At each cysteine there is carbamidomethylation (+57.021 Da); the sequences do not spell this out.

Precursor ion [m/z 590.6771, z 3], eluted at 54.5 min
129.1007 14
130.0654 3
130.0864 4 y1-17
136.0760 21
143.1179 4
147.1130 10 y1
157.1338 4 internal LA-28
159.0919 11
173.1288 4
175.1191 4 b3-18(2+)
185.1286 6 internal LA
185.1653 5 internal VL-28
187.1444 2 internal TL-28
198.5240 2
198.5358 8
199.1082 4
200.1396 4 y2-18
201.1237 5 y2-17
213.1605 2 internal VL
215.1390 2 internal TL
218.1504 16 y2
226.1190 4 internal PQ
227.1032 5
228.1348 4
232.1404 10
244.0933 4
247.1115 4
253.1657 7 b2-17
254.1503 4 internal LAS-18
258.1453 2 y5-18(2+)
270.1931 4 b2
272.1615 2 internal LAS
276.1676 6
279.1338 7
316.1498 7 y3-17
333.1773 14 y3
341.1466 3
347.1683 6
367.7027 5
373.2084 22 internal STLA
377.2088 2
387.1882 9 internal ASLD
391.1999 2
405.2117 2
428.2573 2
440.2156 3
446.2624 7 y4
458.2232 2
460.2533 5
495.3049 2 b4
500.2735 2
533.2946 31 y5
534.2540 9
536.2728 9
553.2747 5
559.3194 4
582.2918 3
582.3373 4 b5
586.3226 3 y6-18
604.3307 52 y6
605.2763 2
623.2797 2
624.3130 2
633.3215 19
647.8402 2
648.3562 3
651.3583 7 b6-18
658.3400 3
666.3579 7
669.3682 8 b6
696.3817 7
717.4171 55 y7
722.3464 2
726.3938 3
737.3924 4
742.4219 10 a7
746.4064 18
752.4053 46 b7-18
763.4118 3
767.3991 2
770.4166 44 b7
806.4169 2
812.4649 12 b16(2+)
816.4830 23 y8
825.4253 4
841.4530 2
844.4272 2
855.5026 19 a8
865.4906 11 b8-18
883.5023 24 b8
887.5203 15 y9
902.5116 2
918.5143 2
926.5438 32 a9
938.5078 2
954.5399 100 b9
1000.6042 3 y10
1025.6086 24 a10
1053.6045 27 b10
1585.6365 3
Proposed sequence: LRPQSSTLAVLASLDAK, 99%
Modifications: none; Backbone bonds with an ion: 14 of 16; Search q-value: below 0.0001; From protein: FAD binding domain in molybdopterin dehydrogenase (FUT82_16250, A0A0B7H284); Position in protein: 120-136; Measured neutral mass: 1769.009 Da; Order not shown by the fragments: L1-R2, P3-Q4
Apparently also in the isolation window: GSHSLAIASSLLVEETR, 3+, precursor 590.65. Ions: 276.1676 = y2 | 405.2117 = y3 | 534.2540 = y4 | 553.2747 = b6 | 633.3215 = y5 | 666.3579 = b7 | 737.3924 = b8 | 746.4064 = y6

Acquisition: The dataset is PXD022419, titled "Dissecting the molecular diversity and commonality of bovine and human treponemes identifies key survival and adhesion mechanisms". Conditions of this sample: organism: Treponema phagedenis; material: cell pellet. The sample was digested using trypsin. MS used: Q Exactive.